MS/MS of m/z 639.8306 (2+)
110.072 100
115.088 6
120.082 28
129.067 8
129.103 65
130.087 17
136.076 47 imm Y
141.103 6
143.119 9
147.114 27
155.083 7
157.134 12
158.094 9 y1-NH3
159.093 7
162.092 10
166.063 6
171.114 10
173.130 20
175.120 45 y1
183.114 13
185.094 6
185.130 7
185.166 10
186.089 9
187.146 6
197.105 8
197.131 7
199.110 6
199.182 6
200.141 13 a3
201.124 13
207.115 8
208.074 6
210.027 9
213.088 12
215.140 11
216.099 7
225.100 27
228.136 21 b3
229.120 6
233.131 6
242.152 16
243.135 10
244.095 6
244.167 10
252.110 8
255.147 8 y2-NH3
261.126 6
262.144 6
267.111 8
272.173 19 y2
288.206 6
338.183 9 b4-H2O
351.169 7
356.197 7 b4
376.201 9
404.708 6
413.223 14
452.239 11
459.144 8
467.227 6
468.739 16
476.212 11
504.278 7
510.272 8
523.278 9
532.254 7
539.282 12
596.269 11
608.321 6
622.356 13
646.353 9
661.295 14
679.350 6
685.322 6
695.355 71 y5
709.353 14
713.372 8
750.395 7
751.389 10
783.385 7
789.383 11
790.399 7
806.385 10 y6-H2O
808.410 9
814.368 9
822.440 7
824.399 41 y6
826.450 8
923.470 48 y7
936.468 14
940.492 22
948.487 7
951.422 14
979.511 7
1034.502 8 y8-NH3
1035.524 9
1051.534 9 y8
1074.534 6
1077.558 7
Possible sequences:
1. GGLQVEPYYPR (0.99)
Elemental formula: C59H87N15O17 | Theoretical neutral mass: 1277.6404 Da | Error: +4.9 ppm | Matched intensity: 27% | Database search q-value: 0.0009 | Source protein: Matrix metalloproteinase-28 (MMP28, Q9H239)

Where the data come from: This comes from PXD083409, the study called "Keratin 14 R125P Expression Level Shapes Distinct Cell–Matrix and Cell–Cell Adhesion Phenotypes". Biological source: Homo sapiens. Protein cleavage by trypsin. MS instrument: Q Exactive HF.